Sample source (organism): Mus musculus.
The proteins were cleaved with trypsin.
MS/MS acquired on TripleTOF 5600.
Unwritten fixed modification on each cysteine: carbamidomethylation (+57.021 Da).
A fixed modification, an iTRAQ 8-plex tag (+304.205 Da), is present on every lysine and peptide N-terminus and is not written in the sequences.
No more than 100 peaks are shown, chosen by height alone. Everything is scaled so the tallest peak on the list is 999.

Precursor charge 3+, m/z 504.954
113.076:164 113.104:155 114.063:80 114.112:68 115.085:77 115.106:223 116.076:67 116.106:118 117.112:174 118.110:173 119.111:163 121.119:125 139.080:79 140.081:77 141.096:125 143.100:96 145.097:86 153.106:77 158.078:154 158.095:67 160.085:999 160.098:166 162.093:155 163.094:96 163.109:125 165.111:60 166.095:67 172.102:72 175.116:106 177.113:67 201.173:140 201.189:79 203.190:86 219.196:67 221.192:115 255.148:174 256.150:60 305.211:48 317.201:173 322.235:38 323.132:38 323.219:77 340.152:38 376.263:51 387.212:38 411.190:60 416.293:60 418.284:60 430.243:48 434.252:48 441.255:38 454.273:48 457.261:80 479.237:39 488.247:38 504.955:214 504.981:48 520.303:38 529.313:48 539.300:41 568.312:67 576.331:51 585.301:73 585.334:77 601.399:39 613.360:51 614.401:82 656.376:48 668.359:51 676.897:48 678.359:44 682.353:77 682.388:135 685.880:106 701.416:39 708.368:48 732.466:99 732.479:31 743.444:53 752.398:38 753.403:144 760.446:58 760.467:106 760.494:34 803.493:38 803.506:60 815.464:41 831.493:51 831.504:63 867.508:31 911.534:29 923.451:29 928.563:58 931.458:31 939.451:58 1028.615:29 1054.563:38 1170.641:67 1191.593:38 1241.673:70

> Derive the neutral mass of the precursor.
1511.840 Da, i.e. (m/z − 1.00728) × 3.

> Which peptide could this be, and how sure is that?
LRGEAPQNAPR
Conf.: confident

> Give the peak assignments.
175.116 y1 | 585.301 y5 | 682.353 y6 | 753.403 y7 | 939.451 y9 | 418.284 b1 | 760.467 b4 | 831.504 b5 | 928.563 b6 | 1170.641 b8 | 1241.673 b9 | 158.095 y1-NH3 | 255.148 y2-NH3 | 614.401 b3-NH3 | 743.444 b4-NH3 | 911.534 b6-NH3 | 520.303 b7-NH3²⁺ | 803.493 a5 | 305.211 cleaved tag | 113.104 tag reporter | 114.112 tag reporter | 115.106 tag reporter | 116.106 tag reporter | 117.112 tag reporter | 118.110 tag reporter | 119.111 tag reporter | 121.119 tag reporter | 256.150 y2-NH3 13C